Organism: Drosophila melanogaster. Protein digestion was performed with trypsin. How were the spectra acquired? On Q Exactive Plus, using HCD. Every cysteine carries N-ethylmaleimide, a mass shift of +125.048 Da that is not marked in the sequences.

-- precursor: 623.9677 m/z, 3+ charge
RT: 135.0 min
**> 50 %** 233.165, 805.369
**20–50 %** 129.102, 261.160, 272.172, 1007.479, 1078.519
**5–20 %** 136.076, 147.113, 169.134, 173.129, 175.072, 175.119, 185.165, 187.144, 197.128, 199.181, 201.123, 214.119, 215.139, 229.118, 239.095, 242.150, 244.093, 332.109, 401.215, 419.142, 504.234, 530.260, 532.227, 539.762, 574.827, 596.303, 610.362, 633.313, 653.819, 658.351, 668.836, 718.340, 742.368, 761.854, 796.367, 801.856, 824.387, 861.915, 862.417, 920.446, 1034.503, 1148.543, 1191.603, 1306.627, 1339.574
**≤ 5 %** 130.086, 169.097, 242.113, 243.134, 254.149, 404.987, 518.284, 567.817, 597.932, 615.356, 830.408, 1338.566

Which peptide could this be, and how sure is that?
FISSEDLASDFKEEPR
Assignment confidence: 99%

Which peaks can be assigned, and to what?
173.13 (int. IS-CO); 175.07 (int. SS); 175.12 (y(1)); 201.12 (int. IS); 229.12 (int. DL); 233.17 (a(2)); 261.16 (b(2)); 272.17 (y(2)); 332.11 (int. SED); 401.22 (y(3)); 419.14 (int. SSED); 530.26 (y(4)); 539.76 (y(9)^2); 596.30 (y(10)^2); 653.82 (y(11)^2); 658.35 (y(5)); 718.34 (y(12)^2); 761.85 (y(13)^2); 796.37 (y(14)-H2O^2); 805.37 (y(14)^2); 861.92 (y(15)^2); 862.42 (y(15)^2 13C); 920.45 (y(7)); 1007.48 (y(8)); 1078.52 (y(9)); 1191.60 (y(10)); 1306.63 (y(11))

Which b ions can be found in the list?
b2.

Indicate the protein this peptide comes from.
Reticulon-like protein (Rtnl1, E1JHT6), residues 261 to 276; it is shared, with other genes numbering 1.

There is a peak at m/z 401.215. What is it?
The ion at m/z 401.215 is y(3), corresponding to the last 3 residues (EPR), charge 1+.

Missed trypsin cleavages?
1; cleavage was missed after K12.